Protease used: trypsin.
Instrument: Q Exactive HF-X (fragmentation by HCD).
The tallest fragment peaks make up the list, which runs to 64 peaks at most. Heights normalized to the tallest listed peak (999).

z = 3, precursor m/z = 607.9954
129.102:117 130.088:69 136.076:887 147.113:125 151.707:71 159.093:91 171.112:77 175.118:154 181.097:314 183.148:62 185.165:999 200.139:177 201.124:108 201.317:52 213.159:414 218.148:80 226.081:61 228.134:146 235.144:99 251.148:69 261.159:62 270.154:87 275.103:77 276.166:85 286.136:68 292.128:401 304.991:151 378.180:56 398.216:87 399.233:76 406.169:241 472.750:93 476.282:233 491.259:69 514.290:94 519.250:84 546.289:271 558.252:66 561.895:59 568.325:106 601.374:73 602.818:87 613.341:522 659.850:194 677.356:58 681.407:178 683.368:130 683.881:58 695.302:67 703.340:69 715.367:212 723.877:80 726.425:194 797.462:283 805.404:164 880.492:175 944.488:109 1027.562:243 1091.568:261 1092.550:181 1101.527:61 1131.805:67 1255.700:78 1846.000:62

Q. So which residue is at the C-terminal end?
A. Arginine (R)

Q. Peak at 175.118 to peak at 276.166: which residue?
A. Peak-to-peak difference 101.048; matches threonine (T), residue mass 101.048.

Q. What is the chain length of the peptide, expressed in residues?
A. The peptide has 15 residues.

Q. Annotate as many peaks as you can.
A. 185.165 a2 | 136.076 imm. Y | 613.341 y5 | 213.159 b2 | 292.128 int YQ | 797.462 y7 | 546.289 y9^2 | 1091.568 y9 | 1027.562 y9-CH4SO | 406.169 int YQN | 476.282 y4 | 715.367 y12-NH3^2 | 659.850 y11^2 | 726.425 y6 | 200.139 int NI-CO | 805.404 y13^2 | 175.118 y1 | 228.134 int NI | 944.488 y8 | 201.124 int SL | 514.290 y9-CH4SO^2 | 472.750 y8^2 | 276.166 y2 | 723.877 y12^2 | 399.233 y7^2 | 251.148 int IH | 261.159 int IF

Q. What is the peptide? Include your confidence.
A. LVYQNIFM(+15.99)AIHSLTR, 99%